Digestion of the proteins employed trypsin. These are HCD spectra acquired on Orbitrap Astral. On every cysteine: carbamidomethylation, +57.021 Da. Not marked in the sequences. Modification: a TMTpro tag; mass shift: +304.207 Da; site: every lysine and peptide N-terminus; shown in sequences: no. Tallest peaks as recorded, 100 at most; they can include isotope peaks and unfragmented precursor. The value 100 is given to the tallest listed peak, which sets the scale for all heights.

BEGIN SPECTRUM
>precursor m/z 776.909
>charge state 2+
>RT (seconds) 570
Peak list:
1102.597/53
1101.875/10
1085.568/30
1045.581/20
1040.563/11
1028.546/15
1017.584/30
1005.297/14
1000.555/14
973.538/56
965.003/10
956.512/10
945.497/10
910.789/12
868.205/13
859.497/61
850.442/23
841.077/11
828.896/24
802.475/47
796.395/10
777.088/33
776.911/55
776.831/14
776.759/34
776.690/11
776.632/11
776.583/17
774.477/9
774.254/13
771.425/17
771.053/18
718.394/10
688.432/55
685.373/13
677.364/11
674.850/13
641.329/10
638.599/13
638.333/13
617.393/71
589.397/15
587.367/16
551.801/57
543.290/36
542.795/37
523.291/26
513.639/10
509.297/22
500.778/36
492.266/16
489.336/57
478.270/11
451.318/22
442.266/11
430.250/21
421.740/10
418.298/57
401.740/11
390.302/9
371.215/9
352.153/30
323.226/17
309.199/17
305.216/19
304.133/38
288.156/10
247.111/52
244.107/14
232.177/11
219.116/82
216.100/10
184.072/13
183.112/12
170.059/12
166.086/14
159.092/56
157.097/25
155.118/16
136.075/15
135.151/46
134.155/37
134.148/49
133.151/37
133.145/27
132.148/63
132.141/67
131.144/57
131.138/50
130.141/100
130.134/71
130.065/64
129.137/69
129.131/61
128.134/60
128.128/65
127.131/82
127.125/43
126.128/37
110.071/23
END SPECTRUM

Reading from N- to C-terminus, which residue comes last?
S (serine).

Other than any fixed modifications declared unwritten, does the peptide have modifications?
Yes, specifically oxidation on M10.

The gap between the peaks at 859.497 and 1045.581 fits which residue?
The two peaks differ by 186.084; this matches tryptophan (W), residue mass 186.079.

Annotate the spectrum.
352.15 = y(3) +M(ox)VS; 418.30 = b(1) +L; 489.34 = b(2) +A; 617.39 = b(3) +Q; 688.43 = b(4) +A; 802.48 = b(5) +N; 859.50 = b(6) +G; 1045.58 = b(7) +W; 1102.60 = b(8) +G; 288.16 = y(3)-CH4SO; 1028.55 = b(7)-NH3; 1085.57 = b(8)-NH3; 390.30 = a(1); 589.40 = a(3); 774.48 = a(5); 1017.58 = a(7); 776.91 = precursor(2+); 304.13 = int GVM(ox); 159.09 = immonium W; 305.22 = cleaved tag; 126.13 = tag reporter; 127.13 = tag reporter; 127.13 = tag reporter; 128.13 = tag reporter; 128.13 = tag reporter; 129.13 = tag reporter; 129.14 = tag reporter; 130.13 = tag reporter; 130.14 = tag reporter; 131.14 = tag reporter; 131.14 = tag reporter; 132.14 = tag reporter; 132.15 = tag reporter; 133.15 = tag reporter; 133.15 = tag reporter; 134.15 = tag reporter; 134.16 = tag reporter; 135.15 = tag reporter

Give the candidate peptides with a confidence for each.
1. LAQANGWGVM(ox)VS | 0.99

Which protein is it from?
Alpha-enolase (ENO1, P06733), residues 359 to 370.

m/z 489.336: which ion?
Identity of m/z 489.336: b(2) - the first 2 residues (LA), charge 1+.

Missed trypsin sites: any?
No, none.